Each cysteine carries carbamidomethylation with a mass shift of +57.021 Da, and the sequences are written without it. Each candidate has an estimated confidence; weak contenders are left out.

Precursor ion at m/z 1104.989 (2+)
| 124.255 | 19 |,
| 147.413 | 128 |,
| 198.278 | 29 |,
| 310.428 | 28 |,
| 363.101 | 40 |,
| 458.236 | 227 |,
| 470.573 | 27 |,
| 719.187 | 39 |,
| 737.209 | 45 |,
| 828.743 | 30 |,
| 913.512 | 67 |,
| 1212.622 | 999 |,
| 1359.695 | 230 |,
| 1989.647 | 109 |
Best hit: DGSDCSDLFPSDLQTLPADR 0.90
Chemical formula: C91H141N25O37S; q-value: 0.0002; Order not shown by the fragments: D1-D7, P10-D12, L13-L16, P17-R20
Fragment annotation:
| 124.255 | 19 | none,
| 147.413 | 128 | none,
| 198.278 | 29 | none,
| 310.428 | 28 | none,
| 363.101 | 40 | none,
| 458.236 | 227 | y4,
| 470.573 | 27 | none,
| 719.187 | 39 | none,
| 737.209 | 45 | b7,
| 828.743 | 30 | none,
| 913.512 | 67 | y8,
| 1212.622 | 999 | y11,
| 1359.695 | 230 | y12,
| 1989.647 | 109 | none

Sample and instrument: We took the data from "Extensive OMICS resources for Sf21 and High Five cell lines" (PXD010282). Species in the dataset: Spodoptera frugiperda and Trichoplusia ni. Sample conditions: strain: High Five; material: cells; extract: tryptic peptides, high pH reversed-phase prefractionated; method: MaxQuant Andromeda peak list, HCD FTMS. Enzyme used for proteolysis: trypsin. Charge deconvolution was applied to those fragments whose charge was readable.